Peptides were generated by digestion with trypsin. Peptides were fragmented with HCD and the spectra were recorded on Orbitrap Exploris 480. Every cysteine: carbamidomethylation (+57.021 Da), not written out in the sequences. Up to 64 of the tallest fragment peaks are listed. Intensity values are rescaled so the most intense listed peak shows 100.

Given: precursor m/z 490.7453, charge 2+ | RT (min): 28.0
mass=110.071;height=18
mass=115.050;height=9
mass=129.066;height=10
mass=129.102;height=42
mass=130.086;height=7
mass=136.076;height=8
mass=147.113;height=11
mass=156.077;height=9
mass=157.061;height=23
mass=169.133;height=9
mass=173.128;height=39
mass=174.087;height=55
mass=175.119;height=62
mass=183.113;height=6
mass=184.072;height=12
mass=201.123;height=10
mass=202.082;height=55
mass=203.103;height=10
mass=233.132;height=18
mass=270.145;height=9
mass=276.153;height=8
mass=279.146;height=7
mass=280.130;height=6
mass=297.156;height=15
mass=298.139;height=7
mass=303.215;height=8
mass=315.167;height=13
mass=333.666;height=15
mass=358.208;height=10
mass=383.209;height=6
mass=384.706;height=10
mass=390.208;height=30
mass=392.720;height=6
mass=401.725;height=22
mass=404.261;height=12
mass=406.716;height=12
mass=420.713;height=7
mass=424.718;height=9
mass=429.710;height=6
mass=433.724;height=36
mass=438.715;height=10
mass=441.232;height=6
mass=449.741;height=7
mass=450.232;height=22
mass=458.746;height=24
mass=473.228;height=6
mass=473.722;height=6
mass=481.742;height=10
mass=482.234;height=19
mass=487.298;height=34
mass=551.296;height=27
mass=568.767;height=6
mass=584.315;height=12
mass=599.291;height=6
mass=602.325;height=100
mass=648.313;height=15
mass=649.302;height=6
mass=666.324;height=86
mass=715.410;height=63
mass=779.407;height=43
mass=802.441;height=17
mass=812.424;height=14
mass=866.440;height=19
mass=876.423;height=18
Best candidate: NSLDM[Oxidation]TKR (prob. 0.99)
Modifications: oxidation on M5
Molecular formula: C38H69N13O15S
Calculated monoisotopic mass: 979.4757 Da
Share of listed intensity explained: 71%
Backbone bonds with an ion: 7 of 7
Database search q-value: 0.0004
Neutral mass: 979.476 Da
Residues whose order the peaks leave open: none
Assignments:
  175.12 y1
  303.22 y2
  404.26 y3
  551.30 y4
  276.15 y4++
  666.32 y5
  333.67 y5++
  779.41 y6
  390.21 y6++
  866.44 y7
  433.72 y7++
  202.08 b2
  315.17 b3
  487.30 y4-CH4SO
  602.33 y5-CH4SO
  648.31 y5-H2O
  649.30 y5-NH3
  715.41 y6-CH4SO
  358.21 y6-CH4SO++
  802.44 y7-CH4SO
  401.73 y7-CH4SO++
  424.72 y7-H2O++
  184.07 b2-H2O
  297.16 b3-H2O
  298.14 b3-NH3
  174.09 a2
  458.75 parent-CH4SO++
  481.74 parent-H2O++
  482.23 parent-NH3++
  173.13 internal-SL-CO
  183.11 internal-SL-H2O
  201.12 internal-SL